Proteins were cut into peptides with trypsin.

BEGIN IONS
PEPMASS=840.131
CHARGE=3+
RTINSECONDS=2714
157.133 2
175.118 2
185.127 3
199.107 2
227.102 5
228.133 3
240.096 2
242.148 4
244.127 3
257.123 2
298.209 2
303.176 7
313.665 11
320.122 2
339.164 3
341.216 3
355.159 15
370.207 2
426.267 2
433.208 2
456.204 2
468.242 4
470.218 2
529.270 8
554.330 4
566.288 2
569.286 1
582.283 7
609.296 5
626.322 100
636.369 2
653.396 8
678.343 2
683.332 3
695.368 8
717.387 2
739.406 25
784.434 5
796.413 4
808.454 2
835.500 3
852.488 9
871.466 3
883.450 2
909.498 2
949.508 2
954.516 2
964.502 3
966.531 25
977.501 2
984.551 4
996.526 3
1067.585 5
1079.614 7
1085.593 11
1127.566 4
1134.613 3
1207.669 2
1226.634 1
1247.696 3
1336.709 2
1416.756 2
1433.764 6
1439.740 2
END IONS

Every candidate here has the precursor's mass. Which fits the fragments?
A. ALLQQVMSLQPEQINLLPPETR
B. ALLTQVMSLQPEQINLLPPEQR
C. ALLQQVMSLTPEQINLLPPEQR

The answer is C, ALLQQVMSLTPEQINLLPPEQR. The counts of b and y ions that match are 9 for A, 19 for B and 24 for C.

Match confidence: 99%
Assignments: 157.13 [a2] | 175.12 [y1] | 185.13 [b2] | 199.11 [internal TP] | 227.10 [internal PE] | 228.13 [internal QV] | 242.15 [internal LQ] | 257.12 [internal QQ] | 298.21 [b3] | 303.18 [y2] | 313.67 [y5²⁺] | 341.22 [internal INL] | 355.16 [internal PEQ] | 370.21 [y6²⁺] | 426.27 [b4] | 433.21 [internal MSLT] | 456.20 [internal TPEQ] | 468.24 [internal PEQI] | 529.27 [y4] | 554.33 [b5] | 582.28 [internal PEQIN] | 609.30 [y5-NH3] | 626.32 [y5] | 636.37 [b6-NH3] | 653.40 [b6] | 695.37 [internal PEQINL] | 717.39 [y12²⁺] | 739.41 [y6] | 784.43 [b7] | 852.49 [y7] | 871.47 [b8] | 949.51 [y8-NH3] | 966.53 [y8] | 984.55 [b9] | 1067.59 [b10-H2O] | 1079.61 [y9] | 1085.59 [b10] | 1207.67 [y10] | 1336.71 [y11] | 1433.76 [y12] | 1439.74 [b13]